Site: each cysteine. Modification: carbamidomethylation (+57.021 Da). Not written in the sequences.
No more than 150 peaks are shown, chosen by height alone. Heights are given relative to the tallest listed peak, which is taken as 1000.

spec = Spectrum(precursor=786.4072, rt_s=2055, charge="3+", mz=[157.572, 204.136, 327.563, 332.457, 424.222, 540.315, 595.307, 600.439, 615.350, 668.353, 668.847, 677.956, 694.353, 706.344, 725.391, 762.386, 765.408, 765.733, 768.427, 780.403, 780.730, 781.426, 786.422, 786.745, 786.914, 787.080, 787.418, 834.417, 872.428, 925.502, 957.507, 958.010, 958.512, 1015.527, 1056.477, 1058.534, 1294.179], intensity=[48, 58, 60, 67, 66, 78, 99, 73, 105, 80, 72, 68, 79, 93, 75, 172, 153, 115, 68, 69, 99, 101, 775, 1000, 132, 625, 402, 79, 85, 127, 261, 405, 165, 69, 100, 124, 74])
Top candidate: AGLSDPHRPIGSFLFM(ox)GPTGVGK [0.90]
Formula: C106H165N29O30S | Precursor error: -0.0 ppm | Explained intensity: 25% | Backbone bonds with an ion: 7 of 22 | From protein: Chaperone protein ClpB (clpB, A0A0D8FVV8) | Order not fixed by the main ion series: A1-L3, S4-D5, P6-R8, P9-F13, L14-F15, G17-V21, G22-K23
Peak assignments:
204.14,y2
540.32,y6-H2O
615.35,y7
668.35,b13^2
762.39,y8
780.40,precursor-H2O^3
834.42,b8
957.51,y18^2
958.01,y18^2 M+1
958.51,y18^2 M+2
1058.53,y20^2

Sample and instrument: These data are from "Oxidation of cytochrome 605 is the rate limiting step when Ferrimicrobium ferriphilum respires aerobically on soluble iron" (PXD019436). Origin (species): Ferrimicrobium acidiphilum DSM 19497. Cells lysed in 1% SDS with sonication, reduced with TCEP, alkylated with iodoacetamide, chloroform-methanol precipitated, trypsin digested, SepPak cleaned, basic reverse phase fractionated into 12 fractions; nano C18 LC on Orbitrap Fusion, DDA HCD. Recorded for this sample: strain: DSM 19497; material: cells. The digestion used trypsin. The fragmentation method was HCD, and the measurements were made on Orbitrap Fusion.